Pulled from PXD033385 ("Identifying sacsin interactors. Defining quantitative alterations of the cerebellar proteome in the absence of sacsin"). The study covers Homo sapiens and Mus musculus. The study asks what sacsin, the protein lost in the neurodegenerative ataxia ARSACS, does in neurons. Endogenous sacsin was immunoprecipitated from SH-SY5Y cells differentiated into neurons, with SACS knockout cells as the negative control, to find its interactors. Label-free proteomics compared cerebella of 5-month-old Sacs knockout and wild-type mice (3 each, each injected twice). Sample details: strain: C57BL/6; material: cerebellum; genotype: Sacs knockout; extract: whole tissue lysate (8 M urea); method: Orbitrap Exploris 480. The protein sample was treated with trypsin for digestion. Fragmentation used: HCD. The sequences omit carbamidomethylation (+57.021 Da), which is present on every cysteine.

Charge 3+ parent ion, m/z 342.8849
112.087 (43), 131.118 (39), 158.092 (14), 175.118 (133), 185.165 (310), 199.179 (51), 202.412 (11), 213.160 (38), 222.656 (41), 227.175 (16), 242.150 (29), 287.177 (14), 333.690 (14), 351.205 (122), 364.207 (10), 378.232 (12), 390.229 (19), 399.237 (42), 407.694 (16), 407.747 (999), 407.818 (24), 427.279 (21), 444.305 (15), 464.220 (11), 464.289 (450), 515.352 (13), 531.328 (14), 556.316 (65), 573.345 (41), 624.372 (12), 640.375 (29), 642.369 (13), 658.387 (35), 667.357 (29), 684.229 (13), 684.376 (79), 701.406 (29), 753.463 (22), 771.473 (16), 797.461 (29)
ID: VILQELRR
Estimated probability: 99%
Chemical formula: C45H83N15O12; Error: -1.6 ppm; Share of listed intensity explained: 88%; Bond coverage: 6 of 7; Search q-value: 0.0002; Neutral mass: 1025.633 Da; Residues whose order the peaks leave open: L6-R7
What each peak is:
y1 175.118
y3 444.305
y3++ 222.656
y4 573.345
y4++ 287.177
y5 701.406
y5++ 351.205
y6++ 407.747
y7++ 464.289
b2 213.160
y1-NH3 158.092
y3-NH3 427.279
y4-NH3 556.316
y5-NH3 684.376
y6-NH3 797.461
y6-NH3++ 399.237
a2 185.165
internal-IL-CO 199.179
internal-IL 227.175
internal-LQ 242.150
imm(R-NH3) 112.087